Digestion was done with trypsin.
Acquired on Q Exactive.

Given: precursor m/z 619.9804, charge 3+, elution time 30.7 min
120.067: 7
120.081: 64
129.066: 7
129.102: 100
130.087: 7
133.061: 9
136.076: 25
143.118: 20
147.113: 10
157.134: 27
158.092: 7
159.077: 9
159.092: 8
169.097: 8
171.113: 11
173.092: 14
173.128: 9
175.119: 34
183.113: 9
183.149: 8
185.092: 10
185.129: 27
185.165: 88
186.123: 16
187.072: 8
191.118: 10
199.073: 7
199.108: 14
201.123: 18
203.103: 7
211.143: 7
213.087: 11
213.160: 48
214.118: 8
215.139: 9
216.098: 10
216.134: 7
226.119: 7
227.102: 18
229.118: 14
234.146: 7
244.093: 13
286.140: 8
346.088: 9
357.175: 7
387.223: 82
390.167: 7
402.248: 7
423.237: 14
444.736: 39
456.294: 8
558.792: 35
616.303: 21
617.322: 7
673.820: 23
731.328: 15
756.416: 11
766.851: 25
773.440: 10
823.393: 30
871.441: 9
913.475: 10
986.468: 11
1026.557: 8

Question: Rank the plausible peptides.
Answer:
#1 IVLADDDLDDGSARINR | 0.99

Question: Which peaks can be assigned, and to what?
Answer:
a2: 185.165
y7 2+: 387.223
b2: 213.160
y8 2+: 444.736
y10 2+: 558.792
y1: 175.119
y15 2+: 823.393
internal LA: 185.129
internal LA-CO: 157.134
y14 2+: 766.851
y12 2+: 673.820
y11 2+: 616.303
internal DL-CO: 201.123
y13 2+: 731.328
internal DL: 229.118
y9-NH3: 986.468
y7-NH3: 756.416
internal GSA: 216.098
y7: 773.440
internal DDD: 346.088
y8-NH3: 871.441
internal SA: 159.077
internal AD: 187.072
y3: 402.248
y1-NH3: 158.092

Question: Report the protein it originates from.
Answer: AAA ATPase (AA0117_g7251, A0A177DV76, Alternaria alternata), residues 87 to 103; it is shared, with other genes numbering 2.

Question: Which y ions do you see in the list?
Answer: y1, y3, y7, y8, y10, y11, y12, y13, y14 and y15.

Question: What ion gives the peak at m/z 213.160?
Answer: m/z 213.160 corresponds to b2, i.e. the first 2 residues (IV), charge 1+.

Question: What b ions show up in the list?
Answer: b2.